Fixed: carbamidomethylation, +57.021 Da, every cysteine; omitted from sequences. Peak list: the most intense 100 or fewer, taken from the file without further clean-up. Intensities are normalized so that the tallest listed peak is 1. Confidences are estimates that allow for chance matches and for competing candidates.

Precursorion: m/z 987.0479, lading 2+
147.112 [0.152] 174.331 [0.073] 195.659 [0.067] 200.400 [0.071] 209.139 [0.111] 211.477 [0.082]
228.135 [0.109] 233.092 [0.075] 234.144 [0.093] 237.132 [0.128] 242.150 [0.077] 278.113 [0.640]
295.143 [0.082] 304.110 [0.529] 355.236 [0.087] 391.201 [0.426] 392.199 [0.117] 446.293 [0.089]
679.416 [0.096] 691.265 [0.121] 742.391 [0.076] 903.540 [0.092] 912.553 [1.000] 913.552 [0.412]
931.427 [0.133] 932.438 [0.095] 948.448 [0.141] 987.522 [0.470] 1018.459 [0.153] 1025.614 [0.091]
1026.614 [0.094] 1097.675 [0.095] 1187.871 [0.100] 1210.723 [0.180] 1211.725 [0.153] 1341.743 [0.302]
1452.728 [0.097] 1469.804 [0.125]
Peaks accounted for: 147.112 = y1, 234.144 = y2, 446.293 = y4, 912.553 = y9, 1025.614 = y10, 1210.723 = y12, 1341.743 = y13, 1469.804 = y14, 278.113 = b2, 391.201 = b3, 948.448 = b8, 931.427 = b8-NH3, 228.135 = internal NI, 242.150 = internal LQ, 913.552 = y9 isotope, 932.438 = b8-NH3 isotope, 1026.614 = y10 isotope, 1211.725 = y12 isotope
Sequence: YNILQMNAIPAAQVVLSK (prob. 99%)
Chemical formula: C89H149N23O25S; Theoretical neutral mass: 1972.0816 Da; Error: -0.2 ppm; Explained intensity: 61%; Source protein: Superkiller complex protein 3 (SKIC3, A0A3Q1M8Y4); Position in protein: 1163-1180; Residues the ladder does not order: Y1-N2, N7-A8, P10-V14, V15-L16

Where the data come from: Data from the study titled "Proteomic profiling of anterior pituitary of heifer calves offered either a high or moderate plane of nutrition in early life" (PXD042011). Organism: Bos taurus. The sample: material: anterior pituitary; time: 21 weeks of age. Protein digestion was performed with trypsin. Fragmentation by HCD; spectra measured on Q Exactive HF.